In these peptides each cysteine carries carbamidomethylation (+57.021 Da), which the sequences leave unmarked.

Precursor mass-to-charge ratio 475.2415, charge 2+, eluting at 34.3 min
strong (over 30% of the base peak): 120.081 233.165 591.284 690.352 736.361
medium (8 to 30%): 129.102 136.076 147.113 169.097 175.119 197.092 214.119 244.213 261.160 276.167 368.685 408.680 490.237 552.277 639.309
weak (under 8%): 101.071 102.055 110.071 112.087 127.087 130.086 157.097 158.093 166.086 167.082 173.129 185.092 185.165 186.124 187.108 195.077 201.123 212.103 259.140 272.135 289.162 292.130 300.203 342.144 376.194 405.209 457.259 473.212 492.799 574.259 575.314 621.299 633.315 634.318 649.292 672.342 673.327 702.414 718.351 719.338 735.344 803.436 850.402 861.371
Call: VNPSFETR
Estimated probability: 99%
Not ruled out: none
Mods: none | Chemical formula: C41H64N12O14 | Monoisotopic mass: 948.4665 Da | Cleavages seen: 7 of 7 | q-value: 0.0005 | Protein: Coatomer alpha subunit, putative (EHI_088090, A0A8U0WPY0) | Location: 5-12 | Observed mass: 948.468 Da
Peak annotations: {"736.361": "y6", "120.081": "F immonium", "368.685": "y6^2+", "639.309": "y5", "175.119": "y1", "214.119": "b2", "552.277": "y4", "276.167": "y2", "197.092": "b2-NH3", "186.124": "a2", "405.209": "y3", "102.055": "E immonium", "718.351": "y6-H2O", "158.093": "y1-NH3", "850.402": "y7", "719.338": "y6-NH3", "112.087": "R-NH3 immonium", "259.140": "y2-NH3", "621.299": "y5-H2O"}
Probable second peptide in the scan: FIVTNSNR (2+, m/z 475.76): b2 261.160, y2 289.162, y3 376.194, y4 490.237, y5 591.284, y6 690.352, y7 803.436

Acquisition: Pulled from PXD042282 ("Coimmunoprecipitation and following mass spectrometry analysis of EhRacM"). Taxon: Entamoeba histolytica HM-1:IMSS. Sample conditions: strain: HM-1:IMSS; material: trophozoites; genotype: empty vector (pEhEx-HA mock); treatment: DSP crosslinking; medium: BIS medium; extract: anti-HA co-immunoprecipitation eluate. Proteolysis was carried out with trypsin. The peptides were measured on Orbitrap Fusion Lumos.